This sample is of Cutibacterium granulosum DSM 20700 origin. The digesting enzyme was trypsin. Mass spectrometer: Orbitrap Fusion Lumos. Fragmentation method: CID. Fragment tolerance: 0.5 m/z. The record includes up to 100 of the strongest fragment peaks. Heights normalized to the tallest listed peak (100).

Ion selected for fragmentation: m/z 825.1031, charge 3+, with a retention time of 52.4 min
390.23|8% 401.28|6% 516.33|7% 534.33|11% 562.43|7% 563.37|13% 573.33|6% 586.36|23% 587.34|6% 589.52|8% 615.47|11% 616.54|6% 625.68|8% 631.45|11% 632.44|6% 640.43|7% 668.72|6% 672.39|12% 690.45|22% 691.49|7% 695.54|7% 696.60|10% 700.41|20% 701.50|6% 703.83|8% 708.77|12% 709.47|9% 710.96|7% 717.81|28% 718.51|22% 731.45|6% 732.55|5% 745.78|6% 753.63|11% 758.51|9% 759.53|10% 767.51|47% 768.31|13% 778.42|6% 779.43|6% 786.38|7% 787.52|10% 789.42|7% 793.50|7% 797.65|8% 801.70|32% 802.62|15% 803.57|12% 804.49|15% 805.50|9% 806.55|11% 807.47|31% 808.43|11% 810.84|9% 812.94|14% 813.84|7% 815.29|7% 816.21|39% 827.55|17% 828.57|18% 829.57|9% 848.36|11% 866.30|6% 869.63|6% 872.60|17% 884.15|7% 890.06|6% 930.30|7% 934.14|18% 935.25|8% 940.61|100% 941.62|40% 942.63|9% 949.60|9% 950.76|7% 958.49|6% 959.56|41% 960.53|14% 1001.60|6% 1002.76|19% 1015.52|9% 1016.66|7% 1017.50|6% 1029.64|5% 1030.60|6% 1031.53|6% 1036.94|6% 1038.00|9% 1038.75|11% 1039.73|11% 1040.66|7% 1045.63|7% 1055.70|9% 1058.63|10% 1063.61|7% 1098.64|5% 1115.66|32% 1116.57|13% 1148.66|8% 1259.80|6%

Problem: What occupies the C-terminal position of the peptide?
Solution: The residue is arginine (R).

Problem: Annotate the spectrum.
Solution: 390.23: b8++, 401.28: y3, 516.33: y4, 615.47: y5, 616.54: y5 iso1, 717.81: b14++, 767.51: b15++, 779.43: b8, 816.21: b16++, 848.36: y15++, 872.60: b17++, 934.14: y17++, 940.61: y8, 941.62: y8 iso1, 1002.76: y18++, 1038.00: y19++, 1039.73: y9, 1040.66: y9 iso1

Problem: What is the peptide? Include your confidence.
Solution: LATIAHGDGVC[+57.0215]TTHVPIDVDLIR
Probability correct: 99%
Next best: nothing close

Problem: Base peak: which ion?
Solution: Ion: y8. m/z: 940.61. Corresponds to the last 8 residues (PIDVDLIR), charge 1+.